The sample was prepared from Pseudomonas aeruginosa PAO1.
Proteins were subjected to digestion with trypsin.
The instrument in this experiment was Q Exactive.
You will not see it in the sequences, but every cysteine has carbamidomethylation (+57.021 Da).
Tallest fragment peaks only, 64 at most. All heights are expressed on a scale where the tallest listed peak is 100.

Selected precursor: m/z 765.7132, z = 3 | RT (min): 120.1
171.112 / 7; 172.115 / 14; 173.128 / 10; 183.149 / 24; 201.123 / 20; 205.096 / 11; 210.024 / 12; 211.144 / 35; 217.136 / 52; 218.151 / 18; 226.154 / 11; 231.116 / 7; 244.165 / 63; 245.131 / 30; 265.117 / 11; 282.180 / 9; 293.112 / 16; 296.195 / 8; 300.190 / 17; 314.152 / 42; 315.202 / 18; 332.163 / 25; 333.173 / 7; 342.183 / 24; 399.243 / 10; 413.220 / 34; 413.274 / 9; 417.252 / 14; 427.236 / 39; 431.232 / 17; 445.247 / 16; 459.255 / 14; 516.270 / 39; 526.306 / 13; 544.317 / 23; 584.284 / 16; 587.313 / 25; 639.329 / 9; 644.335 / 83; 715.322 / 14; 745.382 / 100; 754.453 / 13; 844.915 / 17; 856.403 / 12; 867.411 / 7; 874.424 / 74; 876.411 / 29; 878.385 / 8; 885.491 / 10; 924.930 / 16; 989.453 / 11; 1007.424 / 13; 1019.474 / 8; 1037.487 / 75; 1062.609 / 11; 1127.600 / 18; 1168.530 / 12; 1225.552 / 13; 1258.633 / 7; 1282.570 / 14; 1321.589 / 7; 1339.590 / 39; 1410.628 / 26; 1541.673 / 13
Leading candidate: MLSIVPLMAGGGMYETGAGGSAPK
ID confidence: 0.99
Modified residues: none; Formula: C99H163N25O31S3; Intensity explained: 80%; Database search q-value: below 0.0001; Species: Pseudomonas aeruginosa; Precursor neutral mass: 2294.118 Da; Residues whose order the peaks leave open: M1-L2, P6-L7, A18-G19, G20-S21, P23-K24
Labelled peaks:
m/z 173.128: LS-CO internal
m/z 183.149: PL-CO internal
m/z 201.123: LS internal
m/z 211.144: PL internal
m/z 217.136: a2
m/z 226.154: y2-H2O
m/z 244.165: y2
m/z 245.131: b2
m/z 265.117: YE-CO internal
m/z 282.180: SIV-H2O internal
m/z 293.112: YE internal
m/z 300.190: SIV internal
m/z 314.152: b3-H2O
m/z 315.202: y3
m/z 332.163: b3
m/z 342.183: PLM internal
m/z 413.220: PLMA internal
m/z 413.274: LSIV internal
m/z 417.252: a4
m/z 427.236: b4-H2O
m/z 445.247: b4
m/z 459.255: y5
m/z 526.306: b5-H2O
m/z 544.317: b5
m/z 587.313: y7
m/z 644.335: y8
m/z 745.382: y9
m/z 754.453: b7
m/z 874.424: y10
m/z 876.411: y19++
m/z 885.491: b8
m/z 1019.474: y11-H2O
m/z 1037.487: y11
m/z 1127.600: b12
m/z 1168.530: y12
m/z 1225.552: y13
m/z 1258.633: b13
m/z 1282.570: y14
m/z 1321.589: y15-H2O
m/z 1339.590: y15
m/z 1410.628: y16
m/z 1541.673: y17